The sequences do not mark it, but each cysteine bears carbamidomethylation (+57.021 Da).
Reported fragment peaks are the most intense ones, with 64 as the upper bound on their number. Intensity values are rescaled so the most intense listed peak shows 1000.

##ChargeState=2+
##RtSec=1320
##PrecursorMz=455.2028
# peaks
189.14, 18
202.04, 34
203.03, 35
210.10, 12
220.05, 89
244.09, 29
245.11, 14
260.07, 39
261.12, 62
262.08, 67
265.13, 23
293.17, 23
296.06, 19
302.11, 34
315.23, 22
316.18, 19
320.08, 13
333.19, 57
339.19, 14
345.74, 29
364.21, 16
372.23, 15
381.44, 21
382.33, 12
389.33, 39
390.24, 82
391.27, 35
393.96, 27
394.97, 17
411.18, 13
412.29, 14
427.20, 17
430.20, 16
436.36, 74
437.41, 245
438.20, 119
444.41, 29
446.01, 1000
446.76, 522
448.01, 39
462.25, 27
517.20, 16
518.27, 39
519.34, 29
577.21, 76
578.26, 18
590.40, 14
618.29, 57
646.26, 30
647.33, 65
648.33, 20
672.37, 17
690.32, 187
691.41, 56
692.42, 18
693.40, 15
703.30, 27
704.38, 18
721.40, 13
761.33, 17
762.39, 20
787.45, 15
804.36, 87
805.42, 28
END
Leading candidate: STMQELNS
ID confidence: 99%
Could also be: nothing close
Modifications: none | Monoisotopic mass: 908.3909 Da | Precursor error: +0.1 ppm | Share of listed intensity explained: 45% | Cleavages seen: 4 of 7 | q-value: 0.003 | From protein: Keratin, type I cytoskeletal 9 (KRT9, P35527) | Residues: 155-162 | Order not shown by the fragments: S1-Q4
Fragment annotation: 220.05 y2 | 333.19 y3 | 462.25 y4 | 577.21 b5 | 690.32 b6 | 804.36 b7 | 202.04 y2-H2O | 203.03 y2-NH3 | 315.23 y3-H2O | 703.30 y6-H2O | 302.11 b3-H2O | 446.01 parent-H2O(2+) | 578.26 b5 iso1 | 691.41 b6 iso1

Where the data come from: Organism of origin: Homo sapiens. Recorded for this sample: strain: HEK293T; material: cells; extract: anti-HA immunoprecipitate. The protein sample was treated with trypsin for digestion. Instrument used: LTQ Orbitrap Elite. Fragmentation used: CID. Fragments were measured at unit resolution, so match them within 0.5 m/z.